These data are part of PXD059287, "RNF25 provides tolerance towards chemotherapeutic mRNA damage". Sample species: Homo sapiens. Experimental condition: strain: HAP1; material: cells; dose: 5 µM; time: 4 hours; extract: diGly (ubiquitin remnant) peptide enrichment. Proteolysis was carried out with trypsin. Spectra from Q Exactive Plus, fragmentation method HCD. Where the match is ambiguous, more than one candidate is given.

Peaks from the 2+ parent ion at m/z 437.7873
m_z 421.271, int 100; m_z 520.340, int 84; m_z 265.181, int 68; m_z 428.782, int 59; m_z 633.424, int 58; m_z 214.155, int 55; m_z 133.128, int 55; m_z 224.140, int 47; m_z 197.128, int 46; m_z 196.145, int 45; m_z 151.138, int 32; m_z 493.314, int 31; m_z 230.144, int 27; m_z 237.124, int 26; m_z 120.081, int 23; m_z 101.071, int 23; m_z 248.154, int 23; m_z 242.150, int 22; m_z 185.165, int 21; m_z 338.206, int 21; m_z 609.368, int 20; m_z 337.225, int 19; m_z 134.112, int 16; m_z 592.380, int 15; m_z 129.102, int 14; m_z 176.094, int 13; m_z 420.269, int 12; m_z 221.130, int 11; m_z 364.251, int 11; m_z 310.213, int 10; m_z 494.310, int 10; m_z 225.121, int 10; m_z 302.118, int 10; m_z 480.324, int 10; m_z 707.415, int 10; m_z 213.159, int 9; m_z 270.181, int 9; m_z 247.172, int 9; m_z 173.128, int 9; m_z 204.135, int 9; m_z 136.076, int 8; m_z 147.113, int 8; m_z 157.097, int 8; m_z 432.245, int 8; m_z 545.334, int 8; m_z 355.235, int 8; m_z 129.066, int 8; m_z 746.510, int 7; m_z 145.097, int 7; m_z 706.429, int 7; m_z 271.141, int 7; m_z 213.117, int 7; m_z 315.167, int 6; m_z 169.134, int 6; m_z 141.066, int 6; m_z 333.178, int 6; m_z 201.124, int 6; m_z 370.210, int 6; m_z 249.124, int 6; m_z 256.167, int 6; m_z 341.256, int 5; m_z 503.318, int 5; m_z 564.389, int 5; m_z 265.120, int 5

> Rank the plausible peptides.
QLIVGVNK[+4.0251]
Match probability: 0.90
Next best: QILVGVNK[+4.0251] (0.05)
The I/L forms fit the peaks equally well.

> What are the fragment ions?
101.071 is a(1), 129.102 is internal VG-CO, 133.128 is y(1)-H2O, 134.112 is y(1)-NH3, 151.138 is y(1), 157.097 is internal VG, 185.165 is internal IV-CO, 213.159 is internal IV, 214.155 is a(2), 224.140 is b(2)-H2O, 225.121 is b(2)-NH3, 242.150 is b(2), 247.172 is y(2)-H2O, 248.154 is y(2)-NH3, 256.167 is internal VGV, 265.181 is y(2), 270.181 is internal IVG, 271.141 is internal GVN, 337.225 is b(3)-H2O, 338.206 is b(3)-NH3, 355.235 is b(3), 364.251 is y(3), 370.210 is internal VGVN, 421.271 is y(4), 428.782 is precursor-H2O^2, 493.314 is b(5)-H2O, 503.318 is y(5)-NH3, 520.340 is y(5), 592.380 is b(6)-H2O, 633.424 is y(6), 706.429 is b(7)-H2O, 707.415 is b(7)-NH3, 746.510 is y(7)

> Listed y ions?
y1, y2, y3, y4, y5, y6 and y7.

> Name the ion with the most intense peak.
What appears at m/z 421.271 is y(4), namely the last 4 residues (GVNK), charge 1+.